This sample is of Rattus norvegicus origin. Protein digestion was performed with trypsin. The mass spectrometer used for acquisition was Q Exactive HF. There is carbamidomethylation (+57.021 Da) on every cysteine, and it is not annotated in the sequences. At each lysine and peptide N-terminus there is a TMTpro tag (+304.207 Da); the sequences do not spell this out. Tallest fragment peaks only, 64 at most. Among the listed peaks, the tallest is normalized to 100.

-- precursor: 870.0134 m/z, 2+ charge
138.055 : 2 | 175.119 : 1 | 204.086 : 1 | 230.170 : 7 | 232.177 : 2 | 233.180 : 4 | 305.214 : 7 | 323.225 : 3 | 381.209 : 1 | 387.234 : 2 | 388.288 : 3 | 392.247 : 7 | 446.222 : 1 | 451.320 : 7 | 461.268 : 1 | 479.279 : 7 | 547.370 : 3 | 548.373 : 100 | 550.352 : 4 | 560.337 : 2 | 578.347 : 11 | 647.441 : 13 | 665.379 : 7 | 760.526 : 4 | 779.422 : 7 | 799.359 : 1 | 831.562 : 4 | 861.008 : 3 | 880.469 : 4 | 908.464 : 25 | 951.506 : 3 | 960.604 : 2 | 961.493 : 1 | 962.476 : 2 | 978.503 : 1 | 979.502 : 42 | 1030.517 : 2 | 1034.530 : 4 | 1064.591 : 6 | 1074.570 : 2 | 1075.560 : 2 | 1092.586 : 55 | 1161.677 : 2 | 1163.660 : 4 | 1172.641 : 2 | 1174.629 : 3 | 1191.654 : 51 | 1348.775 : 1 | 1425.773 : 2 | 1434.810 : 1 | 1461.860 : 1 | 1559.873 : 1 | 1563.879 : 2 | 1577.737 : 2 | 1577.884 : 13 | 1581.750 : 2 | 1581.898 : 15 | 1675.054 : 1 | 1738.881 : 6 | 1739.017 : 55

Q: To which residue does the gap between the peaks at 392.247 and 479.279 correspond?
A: The interval measures 87.032 and matches serine (S), residue mass 87.032.

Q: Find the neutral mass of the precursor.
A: 1738.012 Da [(m/z − 1.00728) × 2].

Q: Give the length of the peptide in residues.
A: A total of 11 residues.

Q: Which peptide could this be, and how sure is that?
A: SSVSNEALVPK 99%

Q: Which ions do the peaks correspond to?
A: 548.373 (y2) | 1092.586 (b8) | 1739.017 (prec) | 1191.654 (b9) | 979.502 (b7) | 908.464 (b6) | 647.441 (y3) | 578.347 (b3) | 392.247 (b1) | 451.320 (y1) | 779.422 (b5) | 305.214 (tag ion) | 665.379 (b4) | 479.279 (b2) | 1064.591 (a8) | 1163.660 (a9) | 760.526 (y4) | 550.352 (a3) | 831.562 (y5) | 880.469 (a6) | 951.506 (a7) | 861.008 (prec-18^2+) | 1174.629 (b9-17) | 1075.560 (b8-17) | 962.476 (b7-17) | 1161.677 (y8) | 560.337 (b3-18) | 1074.570 (b8-18) | 960.604 (y6) | 961.493 (b7-18) | 461.268 (b2-18)

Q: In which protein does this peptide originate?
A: DUF155 domain-containing protein (Rmnd1, Q1W176), residues 129 to 139.

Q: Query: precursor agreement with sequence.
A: m/z (calc) = 870.0134; error = 0.0 ppm.

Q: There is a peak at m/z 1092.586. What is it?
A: The identity of the m/z 1092.586 peak is b8: the first 8 residues (SSVSNEAL), charge 1+.